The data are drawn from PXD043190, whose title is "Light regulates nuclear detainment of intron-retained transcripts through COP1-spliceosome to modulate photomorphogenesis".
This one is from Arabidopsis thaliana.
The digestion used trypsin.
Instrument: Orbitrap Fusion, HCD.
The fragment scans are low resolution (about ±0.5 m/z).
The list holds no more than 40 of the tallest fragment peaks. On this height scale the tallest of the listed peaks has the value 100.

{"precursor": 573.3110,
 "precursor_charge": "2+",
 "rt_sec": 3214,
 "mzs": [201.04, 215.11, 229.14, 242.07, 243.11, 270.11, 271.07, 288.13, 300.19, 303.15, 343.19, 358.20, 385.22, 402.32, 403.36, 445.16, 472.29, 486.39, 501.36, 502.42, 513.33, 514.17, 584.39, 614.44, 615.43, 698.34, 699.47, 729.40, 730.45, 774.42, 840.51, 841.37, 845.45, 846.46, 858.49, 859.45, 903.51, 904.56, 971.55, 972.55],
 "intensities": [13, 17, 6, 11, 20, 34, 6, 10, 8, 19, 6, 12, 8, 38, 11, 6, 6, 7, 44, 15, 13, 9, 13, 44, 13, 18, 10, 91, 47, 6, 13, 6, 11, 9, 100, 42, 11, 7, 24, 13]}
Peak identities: y2 = 303.15; y3 = 402.32; y4 = 501.36; y5 = 614.44; y6 = 729.40; y7 = 858.49; y8 2+ = 486.39; b3 = 288.13; y3-NH3 = 385.22; y7-H2O = 840.51; b3-H2O = 270.11; y8 or b9 = 971.55; y3 M+1 = 403.36; y4 M+1 = 502.42; y5 M+1 = 615.43; y6 M+1 = 730.45; y7-H2O M+1 = 841.37; y7 M+1 = 859.45
Likeliest peptide: SSLEDLVVQR, very strong
Modifications: none; Formula: C48H84N14O18; Precursor error: -1.2 ppm; Explained intensity: 71%; Backbone bonds with an ion: 7 of 9; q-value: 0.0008; Precursor neutral mass: 1144.607 Da; Cleavage: one end was not made by the enzyme